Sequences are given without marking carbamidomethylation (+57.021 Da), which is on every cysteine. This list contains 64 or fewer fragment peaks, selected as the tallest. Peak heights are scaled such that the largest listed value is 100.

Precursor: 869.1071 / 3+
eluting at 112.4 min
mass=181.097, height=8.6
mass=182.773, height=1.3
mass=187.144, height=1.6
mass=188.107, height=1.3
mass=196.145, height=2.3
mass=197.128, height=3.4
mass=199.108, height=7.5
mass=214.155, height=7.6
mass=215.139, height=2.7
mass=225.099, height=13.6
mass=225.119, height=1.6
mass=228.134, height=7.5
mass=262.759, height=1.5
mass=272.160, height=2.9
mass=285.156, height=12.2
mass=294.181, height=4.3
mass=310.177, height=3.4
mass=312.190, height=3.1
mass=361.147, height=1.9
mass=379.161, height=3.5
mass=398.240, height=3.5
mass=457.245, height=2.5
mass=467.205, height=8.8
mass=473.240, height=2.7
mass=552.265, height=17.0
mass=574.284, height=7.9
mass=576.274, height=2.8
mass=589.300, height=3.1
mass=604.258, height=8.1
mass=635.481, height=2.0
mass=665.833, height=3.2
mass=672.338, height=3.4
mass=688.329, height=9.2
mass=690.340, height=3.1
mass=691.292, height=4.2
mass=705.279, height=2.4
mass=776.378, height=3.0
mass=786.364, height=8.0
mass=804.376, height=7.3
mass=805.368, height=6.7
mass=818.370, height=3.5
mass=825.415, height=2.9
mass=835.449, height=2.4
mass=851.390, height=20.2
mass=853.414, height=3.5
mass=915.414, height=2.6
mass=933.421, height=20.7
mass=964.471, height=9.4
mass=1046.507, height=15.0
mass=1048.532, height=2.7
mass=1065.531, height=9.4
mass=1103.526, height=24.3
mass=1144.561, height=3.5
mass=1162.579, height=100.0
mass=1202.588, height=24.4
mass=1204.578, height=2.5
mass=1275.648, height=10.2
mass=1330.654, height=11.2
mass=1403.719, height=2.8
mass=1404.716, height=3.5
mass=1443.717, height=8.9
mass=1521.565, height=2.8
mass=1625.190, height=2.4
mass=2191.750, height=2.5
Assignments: PT-H2O internal = 181.097, TI-CO internal = 187.144, TI-H2O internal = 197.128, PT internal = 199.108, TI internal = 215.139, b2+ = 225.099, VQ internal = 228.134, GVQ internal = 285.156, IPT-H2O internal = 294.181, y2+ = 310.177, IPT internal = 312.190, YNT internal = 379.161, IGVQ internal = 398.240, b4+ = 467.205, y3+ = 473.240, b10++ = 552.265, y4+ = 574.284, PTIYN internal = 589.300, b5+ = 604.258, b12++ = 665.833, y5+ = 688.329, b6+ = 691.292, a7+ = 776.378, b7-H2O+ = 786.364, b7+ = 804.376, y6+ = 851.390, b8-H2O+ = 915.414, b8+ = 933.421, y7+ = 964.471, b9+ = 1046.507, y8+ = 1065.531, b10+ = 1103.526, y9-H2O+ = 1144.561, y9+ = 1162.579, b11+ = 1202.588, y10+ = 1275.648, b12+ = 1330.654, y11+ = 1403.719, y11+ isotope = 1404.716, b13+ = 1443.717
Putative peptide: SHNQHSIEIGVQIPTIYNTYYK
Estimated confidence: 0.99
Explained intensity: 86%; Cleavages seen: 18 of 21

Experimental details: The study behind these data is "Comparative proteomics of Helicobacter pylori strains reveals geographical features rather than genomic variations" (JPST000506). Sample conditions: organism: Helicobacter pylori. Protease: trypsin.